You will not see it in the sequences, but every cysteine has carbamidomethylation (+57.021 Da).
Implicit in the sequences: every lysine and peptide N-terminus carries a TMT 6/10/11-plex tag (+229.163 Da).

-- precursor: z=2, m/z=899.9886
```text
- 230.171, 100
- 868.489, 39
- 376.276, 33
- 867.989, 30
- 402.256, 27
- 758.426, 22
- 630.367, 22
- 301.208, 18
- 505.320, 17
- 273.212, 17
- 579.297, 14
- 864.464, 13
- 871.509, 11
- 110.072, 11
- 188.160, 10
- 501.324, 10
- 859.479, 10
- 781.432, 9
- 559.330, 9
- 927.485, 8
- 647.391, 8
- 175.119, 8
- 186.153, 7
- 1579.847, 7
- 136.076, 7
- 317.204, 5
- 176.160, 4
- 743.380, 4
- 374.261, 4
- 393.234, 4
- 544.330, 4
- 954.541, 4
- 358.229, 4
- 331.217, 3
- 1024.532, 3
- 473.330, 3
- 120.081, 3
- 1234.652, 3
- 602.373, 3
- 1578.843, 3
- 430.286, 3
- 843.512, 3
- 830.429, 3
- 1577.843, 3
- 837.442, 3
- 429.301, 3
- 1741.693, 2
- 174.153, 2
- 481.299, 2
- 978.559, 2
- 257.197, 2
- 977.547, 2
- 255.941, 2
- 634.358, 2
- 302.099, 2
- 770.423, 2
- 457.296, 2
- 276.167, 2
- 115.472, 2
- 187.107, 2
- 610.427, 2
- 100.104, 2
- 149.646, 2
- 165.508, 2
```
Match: ATVEQLM[+15.9949]FEEK [confident]
Modifications: oxidation on M7; Precursor mass error: +2.1 ppm; Share of listed intensity explained: 69%; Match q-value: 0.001; Organism: Mus musculus; Precursor neutral mass: 1797.963 Da; Residues whose order the peaks leave open: none
Peak identities: 120.081 immonium F, 230.171 cleaved tag, 273.212 a1, 301.208 b1, 374.261 a2, 376.276 y1, 402.256 b2, 473.330 a3, 501.324 b3, 505.320 y2, 602.373 a4, 630.367 b4, 634.358 y3, 758.426 b5, 781.432 y4, 843.512 a6, 864.464 y5-CH4SO, 867.989 parent-CH4SO 2+, 868.489 parent-CH4SO 2+ iso1, 871.509 b6, 954.541 b7-CH4SO, 977.547 y6-CH4SO, 1024.532 y6-NH3, 1234.652 y8-CH4SO

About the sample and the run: Species of origin: Mus musculus. Conditions of this sample: strain: C57BL/6 background; material: tibialis anterior muscle; health: mixed: healthy and Duchenne muscular dystrophy models; time: 80 weeks of age; multiplexed genotypes: wild type, mdx, mdx52 (3 mice each); fraction: IEF fraction 39. The enzyme used for digestion was trypsin. Instrument and fragmentation method: Q Exactive, HCD.